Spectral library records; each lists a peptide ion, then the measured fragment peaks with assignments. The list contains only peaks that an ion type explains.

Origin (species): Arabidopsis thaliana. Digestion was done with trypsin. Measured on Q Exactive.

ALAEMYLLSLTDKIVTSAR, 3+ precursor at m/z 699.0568
157.134(92) a2,
173.093(7) internal-AE-CO,
175.119(24) y1,
185.129(62) b2,
201.087(33) internal-AE,
201.123(26) internal-LS,
249.159(6) internal-YL-CO,
256.165(7) b3,
261.090(6) internal-EM,
277.156(6) internal-YL,
314.208(16) internal-LLS,
332.126(7) internal-AEM,
434.239(14) y4,
533.302(30) y5,
595.843(15) y11^2+,
596.342(15) y11^2+ M+1,
646.383(29) y6,
708.931(6) y13^2+,
774.481(39) y7,
889.515(27) y8,
990.559(45) y9,
1103.642(27) y10,
1190.672(100) y11,
1303.751(59) y12,
1416.848(16) y13
Confidence: confident

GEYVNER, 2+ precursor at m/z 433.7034
72.081(19) immonium V,
84.045(13) immonium E-H2O,
87.056(2) immonium N,
102.056(18) immonium E,
112.087(4) immonium R-NH3,
136.076(100) immonium Y,
158.092(1) y1-NH3,
159.076(42) a2,
175.119(37) y1,
187.071(17) b2,
235.144(17) internal-YV-CO,
263.139(2) internal-YV,
304.163(1) y2,
401.177(8) y3-NH3,
418.204(37) y3,
517.273(34) y4,
680.335(32) y5
Confidence: confident